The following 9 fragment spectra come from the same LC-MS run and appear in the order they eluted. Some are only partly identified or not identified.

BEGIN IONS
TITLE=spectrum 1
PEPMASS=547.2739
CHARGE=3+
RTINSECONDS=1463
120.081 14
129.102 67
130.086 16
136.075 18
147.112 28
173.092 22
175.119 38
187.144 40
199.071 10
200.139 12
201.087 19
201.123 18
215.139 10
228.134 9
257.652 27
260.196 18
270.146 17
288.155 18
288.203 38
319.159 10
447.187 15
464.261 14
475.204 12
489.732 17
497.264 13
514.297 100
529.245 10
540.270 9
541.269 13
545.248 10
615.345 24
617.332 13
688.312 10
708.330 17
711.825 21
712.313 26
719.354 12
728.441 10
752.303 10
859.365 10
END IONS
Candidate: EDSAHKQDLTPEIR as its M+1 isotope
Conf.: 0.80
What each peak is: 175.119 y_1, 257.652 y_4++, 288.203 y_2, 447.187 b_8-H2O++, 514.297 y_4, 541.269 precursor-NH3+++, 615.345 y_5

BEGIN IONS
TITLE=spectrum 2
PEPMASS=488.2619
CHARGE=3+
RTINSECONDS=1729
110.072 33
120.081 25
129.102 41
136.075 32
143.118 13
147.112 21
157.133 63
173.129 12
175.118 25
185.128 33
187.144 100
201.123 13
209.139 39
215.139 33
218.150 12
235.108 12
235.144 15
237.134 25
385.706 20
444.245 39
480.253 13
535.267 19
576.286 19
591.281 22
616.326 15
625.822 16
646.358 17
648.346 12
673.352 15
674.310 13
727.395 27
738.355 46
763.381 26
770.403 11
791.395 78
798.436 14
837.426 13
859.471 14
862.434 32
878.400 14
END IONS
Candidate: none found

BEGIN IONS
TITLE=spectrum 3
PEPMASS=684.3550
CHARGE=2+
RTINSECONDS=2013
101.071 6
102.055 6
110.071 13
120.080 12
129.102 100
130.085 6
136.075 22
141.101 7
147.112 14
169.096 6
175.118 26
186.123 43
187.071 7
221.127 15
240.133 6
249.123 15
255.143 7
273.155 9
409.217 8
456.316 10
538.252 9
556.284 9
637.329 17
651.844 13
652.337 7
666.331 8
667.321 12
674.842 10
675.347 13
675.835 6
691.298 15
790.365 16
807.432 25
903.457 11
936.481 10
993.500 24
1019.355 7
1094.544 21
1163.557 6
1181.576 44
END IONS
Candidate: GKSTGEGIVEFSR as its M+1 isotope
Conf.: 0.99
What each peak is: 102.055 E immonium, 120.080 F immonium, 169.096 b_2-NH3, 175.118 y_1, 186.123 b_2, 187.071 internal-GE, 255.143 b_3-H2O, 273.155 b_3, 409.217 y_3, 637.329 y_5, 674.842 precursor-H2O++, 675.347 precursor-H2O++ isotope, 807.432 y_7, 936.481 y_8, 993.500 y_9, 1094.544 y_10, 1163.557 y_11-H2O, 1181.576 y_11

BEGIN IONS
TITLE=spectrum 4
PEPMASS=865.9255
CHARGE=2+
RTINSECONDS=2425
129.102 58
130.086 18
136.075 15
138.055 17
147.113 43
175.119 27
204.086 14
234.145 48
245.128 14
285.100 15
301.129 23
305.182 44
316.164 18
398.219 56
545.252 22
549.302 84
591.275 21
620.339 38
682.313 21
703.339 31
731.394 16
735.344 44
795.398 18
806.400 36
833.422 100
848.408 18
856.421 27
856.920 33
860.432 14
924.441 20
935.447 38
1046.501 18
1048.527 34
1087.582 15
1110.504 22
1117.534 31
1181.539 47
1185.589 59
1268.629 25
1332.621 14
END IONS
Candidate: LFHM[+15.9949]HLEGEAPFASK as its M+1 isotope
Conf.: 0.99
What each peak is: 129.102 y_1-H2O, 130.086 y_1-NH3, 147.113 y_1, 234.145 y_2, 245.128 internal-PF, 285.100 internal-HM[+15.9949], 305.182 y_3, 316.164 internal-APF, 398.219 b_3, 545.252 b_4, 549.302 y_5, 591.275 b_10++, 620.339 y_6, 682.313 b_5, 731.394 b_6-CH4SO, 735.344 y_13++, 795.398 b_6, 806.400 y_8, 833.422 precursor-CH4SO++, 856.421 precursor-H2O++, 856.920 precursor-H2O++ isotope, 924.441 b_7, 935.447 y_9, 1046.501 b_9-CH4SO, 1048.527 y_10, 1110.504 b_9, 1181.539 b_10, 1185.589 y_11, 1268.629 y_12-CH4SO, 1332.621 y_12

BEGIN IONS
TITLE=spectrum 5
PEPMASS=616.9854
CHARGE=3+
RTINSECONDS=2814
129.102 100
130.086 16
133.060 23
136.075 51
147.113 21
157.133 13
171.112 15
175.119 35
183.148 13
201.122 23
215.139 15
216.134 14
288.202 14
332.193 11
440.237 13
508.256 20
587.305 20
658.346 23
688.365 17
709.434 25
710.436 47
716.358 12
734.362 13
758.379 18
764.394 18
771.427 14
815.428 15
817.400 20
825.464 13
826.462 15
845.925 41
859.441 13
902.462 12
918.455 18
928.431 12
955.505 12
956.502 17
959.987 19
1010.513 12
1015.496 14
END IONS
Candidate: EALKYEVPTEENIGAGK as its M+1 isotope
Conf.: 0.90
What each peak is: 129.102 y_1-H2O, 130.086 y_1-NH3, 136.075 Y immonium, 147.113 y_1, 332.193 y_4, 508.256 y_10++, 688.365 y_7, 716.358 b_6-H2O, 734.362 b_6, 815.428 b_7-H2O, 817.400 y_8, 918.455 y_9, 1015.496 y_10

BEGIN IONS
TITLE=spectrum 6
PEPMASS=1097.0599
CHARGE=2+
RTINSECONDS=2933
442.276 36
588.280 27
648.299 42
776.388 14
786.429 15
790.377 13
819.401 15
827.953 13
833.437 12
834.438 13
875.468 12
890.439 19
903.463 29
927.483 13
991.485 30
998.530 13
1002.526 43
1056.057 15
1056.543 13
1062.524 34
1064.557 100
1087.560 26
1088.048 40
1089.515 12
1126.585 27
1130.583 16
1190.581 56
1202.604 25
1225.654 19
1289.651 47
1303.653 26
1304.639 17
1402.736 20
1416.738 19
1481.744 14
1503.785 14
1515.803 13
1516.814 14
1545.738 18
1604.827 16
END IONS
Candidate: KIAC[+57.0215]DTTLVQATATM[+15.9949]EPIGR as its M+1 isotope
Conf.: 0.99
What each peak is: 442.276 y_4, 588.280 b_5, 790.377 b_7, 819.401 y_7, 875.468 a_8, 890.439 y_8, 903.463 b_8, 927.483 y_9-CH4SO, 991.485 y_9, 998.530 y_10-CH4SO, 1002.526 b_9, 1062.524 y_10, 1064.557 precursor-CH4SO++, 1088.048 precursor-NH3++, 1126.585 y_11-CH4SO, 1130.583 b_10, 1190.581 y_11, 1225.654 y_12-CH4SO, 1289.651 y_12, 1402.736 y_13, 1503.785 y_14, 1604.827 y_15

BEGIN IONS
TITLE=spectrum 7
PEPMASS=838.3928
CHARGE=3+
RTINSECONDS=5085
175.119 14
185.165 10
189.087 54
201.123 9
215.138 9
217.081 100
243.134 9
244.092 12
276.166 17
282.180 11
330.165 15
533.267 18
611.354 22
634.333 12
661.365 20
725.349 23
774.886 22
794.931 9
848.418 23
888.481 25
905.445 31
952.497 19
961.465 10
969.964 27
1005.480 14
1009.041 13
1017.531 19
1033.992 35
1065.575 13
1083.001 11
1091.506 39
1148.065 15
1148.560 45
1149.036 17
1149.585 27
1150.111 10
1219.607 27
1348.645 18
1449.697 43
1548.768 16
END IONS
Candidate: SELDGAENFVTEAMENIKQETR as its M+2 isotope
Conf.: 0.99
What each peak is: 175.119 y_1, 189.087 a_2, 201.123 internal-VT, 215.138 internal-EL-CO, 217.081 b_2, 243.134 internal-EL, 244.092 internal-EN, 276.166 y_2, 330.165 b_3, 533.267 y_4, 661.365 y_5, 725.349 y_12++, 774.886 y_13++, 848.418 y_14++, 888.481 y_7, 905.445 y_15++, 969.964 y_16++, 1005.480 y_17++, 1017.531 y_8, 1033.992 y_18++, 1083.001 y_19-NH3++, 1091.506 y_19++, 1148.560 y_9, 1219.607 y_10, 1348.645 y_11, 1449.697 y_12, 1548.768 y_13

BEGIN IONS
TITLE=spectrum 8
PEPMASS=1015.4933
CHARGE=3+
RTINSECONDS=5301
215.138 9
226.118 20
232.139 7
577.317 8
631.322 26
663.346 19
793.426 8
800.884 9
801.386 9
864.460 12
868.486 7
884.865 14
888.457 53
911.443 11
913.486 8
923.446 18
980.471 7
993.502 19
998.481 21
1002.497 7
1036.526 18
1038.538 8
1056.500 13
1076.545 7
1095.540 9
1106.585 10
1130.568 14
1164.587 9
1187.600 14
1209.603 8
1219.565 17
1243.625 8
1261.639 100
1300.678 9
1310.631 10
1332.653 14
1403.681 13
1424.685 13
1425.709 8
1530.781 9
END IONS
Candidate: LEDIHGYLDYLANTYPQLC[+57.0215]SVMTIGR as its M+2 isotope
Conf.: 0.65
Other possibilities: LEDIHGYLDYLAN[+0.9840]TYPQLC[+57.0215]SVMTIGR as its M+1 isotope, 0.25
What each peak is for the leading candidate: 215.138 a_2, 226.118 internal-PQ, 232.139 y_2, 577.317 y_5, 631.322 y_11++, 800.884 b_14-H2O++, 801.386 b_14-NH3++, 923.446 y_8, 1036.526 y_9, 1056.500 b_9, 1164.587 y_10, 1219.565 b_10, 1243.625 y_11-H2O, 1261.639 y_11, 1332.653 b_11, 1403.681 b_12, 1424.685 y_12

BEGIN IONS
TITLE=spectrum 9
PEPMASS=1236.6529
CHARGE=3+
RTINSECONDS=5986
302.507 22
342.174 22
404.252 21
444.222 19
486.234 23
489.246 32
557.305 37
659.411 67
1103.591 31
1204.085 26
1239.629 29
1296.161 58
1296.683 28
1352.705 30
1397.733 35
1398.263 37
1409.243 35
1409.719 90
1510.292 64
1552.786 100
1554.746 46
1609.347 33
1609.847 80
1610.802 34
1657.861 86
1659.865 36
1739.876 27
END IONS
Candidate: GAVNFLSSINILATN[+0.9840]EFEKPIC[+57.0215]IALSEDGVVVSAK as its M+1 isotope
Conf.: 0.90
What each peak is: 342.174 b_4, 404.252 y_4, 489.246 b_5, 659.411 y_7, 1103.591 y_11, 1204.085 y_22++, 1239.629 y_23++, 1296.161 y_24++, 1352.705 y_25++, 1409.719 y_26++, 1609.847 y_30++, 1657.861 y_16

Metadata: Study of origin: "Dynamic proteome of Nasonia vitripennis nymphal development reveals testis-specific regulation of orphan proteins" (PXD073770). Sample organism: Nasonia vitripennis. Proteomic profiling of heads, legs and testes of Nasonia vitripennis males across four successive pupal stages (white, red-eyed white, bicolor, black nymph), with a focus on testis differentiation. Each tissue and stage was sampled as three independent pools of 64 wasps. Proteolysis was carried out with trypsin. The mass spectrometer used for acquisition was Q Exactive HF.